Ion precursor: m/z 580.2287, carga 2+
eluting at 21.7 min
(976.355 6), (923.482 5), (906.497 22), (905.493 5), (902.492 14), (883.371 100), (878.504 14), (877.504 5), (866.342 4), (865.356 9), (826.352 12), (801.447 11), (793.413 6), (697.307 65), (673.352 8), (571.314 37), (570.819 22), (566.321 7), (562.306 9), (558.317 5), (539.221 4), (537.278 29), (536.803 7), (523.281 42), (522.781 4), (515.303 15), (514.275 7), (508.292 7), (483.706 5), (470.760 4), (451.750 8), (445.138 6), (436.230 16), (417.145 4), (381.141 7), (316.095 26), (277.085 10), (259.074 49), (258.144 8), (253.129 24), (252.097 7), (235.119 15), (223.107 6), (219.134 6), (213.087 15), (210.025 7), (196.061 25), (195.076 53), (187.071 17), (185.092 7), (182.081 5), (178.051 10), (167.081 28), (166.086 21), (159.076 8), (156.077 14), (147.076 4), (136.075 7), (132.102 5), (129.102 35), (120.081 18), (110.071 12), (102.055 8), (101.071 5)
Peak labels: y1 (166.09), y2 (223.11), y4 (436.23), y5 (537.28), y6 (697.31), y7 (826.35), y8 (883.37), b2 (277.09), y8-H2O (865.36), y8-NH3 (866.34), b2-CH4SO (213.09), b2-H2O (259.07), b3-H2O (316.10), b4-H2O (445.14), b9-H2O (976.36), a1 (102.06), imm(F) (120.08)
Sequences that fit:
1. EM(+15.99)GEC(+57.02)TRGGF, probability 99%
Modifications: oxidation on M2 and carbamidomethylation on C5; Formula: C45H70N14O18S2; Error: -0.5 ppm; Intensity explained: 40%; Cleavages seen: 7 of 9; Observed mass: 1158.443 Da

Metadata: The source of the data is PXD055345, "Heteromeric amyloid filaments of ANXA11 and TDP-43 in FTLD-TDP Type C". Sample organism: Homo sapiens. Sample conditions: material: prefrontal cortex, sarkosyl-insoluble filament extract; clinical group: FTLD-TDP type C; extract: sarkosyl-insoluble, chymotrypsin digest; fraction: 1. The protease here was chymotrypsin. Setup: Q Exactive Plus, HCD.